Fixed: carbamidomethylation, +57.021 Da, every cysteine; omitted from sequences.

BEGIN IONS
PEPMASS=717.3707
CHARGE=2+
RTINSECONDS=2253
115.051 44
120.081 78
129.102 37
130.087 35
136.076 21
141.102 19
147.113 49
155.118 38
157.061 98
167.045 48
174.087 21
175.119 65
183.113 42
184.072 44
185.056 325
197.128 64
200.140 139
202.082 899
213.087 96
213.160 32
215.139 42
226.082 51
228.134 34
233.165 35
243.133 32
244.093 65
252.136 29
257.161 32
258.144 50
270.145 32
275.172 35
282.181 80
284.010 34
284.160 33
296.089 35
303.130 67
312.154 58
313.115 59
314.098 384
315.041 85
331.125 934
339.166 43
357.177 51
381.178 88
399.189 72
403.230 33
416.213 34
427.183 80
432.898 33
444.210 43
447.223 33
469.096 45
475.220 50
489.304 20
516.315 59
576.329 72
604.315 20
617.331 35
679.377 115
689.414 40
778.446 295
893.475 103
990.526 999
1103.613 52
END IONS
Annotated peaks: 175.119 = y1 +R, 403.230 = y3 +VE, 516.315 = y4 +I, 679.377 = y5 +Y, 778.446 = y6 +V, 893.475 = y7 +D, 990.526 = y8 +P, 1103.613 = y9 +I, 202.082 = b2 +SN, 331.125 = b3 +E, 444.210 = b4 +I, 184.072 = b2-18, 185.056 = b2-17, 313.115 = b3-18, 314.098 = b3-17, 427.183 = b4-17, 174.087 = a2, 303.130 = a3, 416.213 = a4, 213.087 = internal PD, 213.160 = internal IV, 215.139 = internal EI-28, 226.082 = internal NE-18, 243.133 = internal EI, 244.093 = internal NE, 312.154 = internal PDV, 339.166 = internal NEI-18, 357.177 = internal NEI, 475.220 = internal PDVY, 136.076 = imm. Y
Potential peptides: {"SNEIPDVYIVER": "99%"}
Molecular formula: C63H100N16O22 | Theoretical neutral mass: 1432.7198 Da | Mass error: +4.9 ppm | Bonds covered: 9 of 11 | Protein: WD repeat domain phosphoinositide-interacting protein 1 (WIPI1, Q5MNZ9) | Species: Homo sapiens | Residues the ladder does not order: S1-N2, V10-E11

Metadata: This sample is of Homo sapiens origin. Fragmentation used: HCD.